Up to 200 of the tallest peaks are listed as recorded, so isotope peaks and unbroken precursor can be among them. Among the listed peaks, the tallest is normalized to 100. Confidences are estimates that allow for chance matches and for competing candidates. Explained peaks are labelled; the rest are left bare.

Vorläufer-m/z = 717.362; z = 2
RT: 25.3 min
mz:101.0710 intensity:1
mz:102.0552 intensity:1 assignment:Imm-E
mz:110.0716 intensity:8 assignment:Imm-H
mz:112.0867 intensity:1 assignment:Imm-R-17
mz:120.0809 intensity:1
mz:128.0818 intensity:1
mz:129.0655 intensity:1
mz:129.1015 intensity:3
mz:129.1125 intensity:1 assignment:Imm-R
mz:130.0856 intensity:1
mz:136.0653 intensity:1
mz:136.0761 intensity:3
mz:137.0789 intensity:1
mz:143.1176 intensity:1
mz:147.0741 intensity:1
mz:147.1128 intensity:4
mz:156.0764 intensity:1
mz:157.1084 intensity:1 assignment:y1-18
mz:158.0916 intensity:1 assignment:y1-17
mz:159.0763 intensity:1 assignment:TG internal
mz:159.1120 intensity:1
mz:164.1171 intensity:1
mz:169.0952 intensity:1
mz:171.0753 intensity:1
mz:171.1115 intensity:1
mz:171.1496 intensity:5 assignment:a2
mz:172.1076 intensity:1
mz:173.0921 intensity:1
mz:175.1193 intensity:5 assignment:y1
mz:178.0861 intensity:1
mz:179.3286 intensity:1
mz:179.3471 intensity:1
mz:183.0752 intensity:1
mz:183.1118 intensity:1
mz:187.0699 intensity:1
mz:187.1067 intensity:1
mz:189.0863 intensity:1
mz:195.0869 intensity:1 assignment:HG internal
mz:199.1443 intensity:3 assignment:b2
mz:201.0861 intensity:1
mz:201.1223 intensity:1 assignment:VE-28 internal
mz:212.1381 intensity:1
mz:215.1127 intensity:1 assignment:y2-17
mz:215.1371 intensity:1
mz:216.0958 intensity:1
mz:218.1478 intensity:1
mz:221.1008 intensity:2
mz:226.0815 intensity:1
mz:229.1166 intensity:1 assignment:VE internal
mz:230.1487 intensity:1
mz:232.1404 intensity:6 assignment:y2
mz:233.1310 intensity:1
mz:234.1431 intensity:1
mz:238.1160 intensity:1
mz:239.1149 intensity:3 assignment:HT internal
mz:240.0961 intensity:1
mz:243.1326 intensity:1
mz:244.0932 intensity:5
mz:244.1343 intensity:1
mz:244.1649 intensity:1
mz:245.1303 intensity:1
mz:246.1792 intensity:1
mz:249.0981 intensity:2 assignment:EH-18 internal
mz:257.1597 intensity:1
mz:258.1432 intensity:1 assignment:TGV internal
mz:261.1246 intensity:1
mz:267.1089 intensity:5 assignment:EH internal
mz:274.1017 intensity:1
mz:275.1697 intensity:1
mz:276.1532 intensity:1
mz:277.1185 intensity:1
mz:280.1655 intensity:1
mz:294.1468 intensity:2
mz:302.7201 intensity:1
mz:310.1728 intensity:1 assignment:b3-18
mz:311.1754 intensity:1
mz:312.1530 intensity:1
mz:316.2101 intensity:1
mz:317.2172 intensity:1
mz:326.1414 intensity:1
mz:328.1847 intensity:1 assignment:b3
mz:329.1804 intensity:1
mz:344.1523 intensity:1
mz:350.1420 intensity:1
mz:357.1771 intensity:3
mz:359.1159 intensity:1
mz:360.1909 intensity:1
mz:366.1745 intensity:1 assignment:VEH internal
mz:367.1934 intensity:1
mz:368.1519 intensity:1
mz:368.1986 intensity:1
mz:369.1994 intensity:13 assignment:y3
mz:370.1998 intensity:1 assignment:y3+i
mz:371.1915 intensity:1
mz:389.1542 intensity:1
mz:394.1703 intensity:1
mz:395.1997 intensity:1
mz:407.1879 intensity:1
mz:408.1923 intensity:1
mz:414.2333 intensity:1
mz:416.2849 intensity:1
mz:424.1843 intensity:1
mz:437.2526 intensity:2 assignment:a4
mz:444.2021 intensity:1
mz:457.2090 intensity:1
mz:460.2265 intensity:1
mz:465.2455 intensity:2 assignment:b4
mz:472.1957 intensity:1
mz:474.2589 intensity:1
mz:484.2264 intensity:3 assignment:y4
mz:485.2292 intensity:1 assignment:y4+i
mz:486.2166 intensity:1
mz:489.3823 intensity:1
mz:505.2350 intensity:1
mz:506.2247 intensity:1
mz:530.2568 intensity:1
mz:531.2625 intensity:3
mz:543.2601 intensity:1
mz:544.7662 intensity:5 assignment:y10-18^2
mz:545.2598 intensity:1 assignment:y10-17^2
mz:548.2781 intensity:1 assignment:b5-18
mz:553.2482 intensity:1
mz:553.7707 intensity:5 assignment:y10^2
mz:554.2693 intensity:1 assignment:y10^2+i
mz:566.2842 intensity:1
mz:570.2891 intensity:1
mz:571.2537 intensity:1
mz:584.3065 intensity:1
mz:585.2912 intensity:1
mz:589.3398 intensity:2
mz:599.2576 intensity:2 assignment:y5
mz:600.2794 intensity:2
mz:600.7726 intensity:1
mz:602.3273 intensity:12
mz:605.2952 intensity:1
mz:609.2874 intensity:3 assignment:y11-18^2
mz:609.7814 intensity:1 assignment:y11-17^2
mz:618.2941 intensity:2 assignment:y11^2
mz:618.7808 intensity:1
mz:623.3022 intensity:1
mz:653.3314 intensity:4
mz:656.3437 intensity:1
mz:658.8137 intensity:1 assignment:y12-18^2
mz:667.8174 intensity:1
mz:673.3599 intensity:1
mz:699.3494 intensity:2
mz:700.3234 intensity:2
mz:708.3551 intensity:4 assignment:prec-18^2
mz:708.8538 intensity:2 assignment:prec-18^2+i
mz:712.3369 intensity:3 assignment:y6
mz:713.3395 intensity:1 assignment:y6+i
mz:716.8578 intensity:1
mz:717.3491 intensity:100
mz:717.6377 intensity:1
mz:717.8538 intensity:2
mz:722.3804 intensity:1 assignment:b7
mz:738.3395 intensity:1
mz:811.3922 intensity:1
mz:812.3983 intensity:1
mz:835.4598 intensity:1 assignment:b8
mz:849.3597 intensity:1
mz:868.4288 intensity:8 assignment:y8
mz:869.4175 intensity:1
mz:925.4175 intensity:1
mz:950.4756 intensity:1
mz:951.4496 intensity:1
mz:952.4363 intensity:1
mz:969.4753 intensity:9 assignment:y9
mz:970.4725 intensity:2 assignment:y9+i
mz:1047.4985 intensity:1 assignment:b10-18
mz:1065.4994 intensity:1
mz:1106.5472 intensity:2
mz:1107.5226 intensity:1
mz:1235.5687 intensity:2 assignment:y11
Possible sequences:
* VVEHTGVIDDHGR, probability 0.99
Mods: none
Molecular formula: C60H96N20O21
Theoretical neutral mass: 1432.7059 Da
Matched intensity: 36%
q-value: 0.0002
Species: Caenorhabditis elegans
Neutral mass: 1432.709 Da
Order not fixed by the main ion series: G6-V7

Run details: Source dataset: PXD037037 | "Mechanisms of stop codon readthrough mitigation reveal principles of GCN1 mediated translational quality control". The study covers Caenorhabditis elegans and Homo sapiens. Peptides were generated by digestion with trypsin. Run on Q Exactive HF, fragmented with HCD.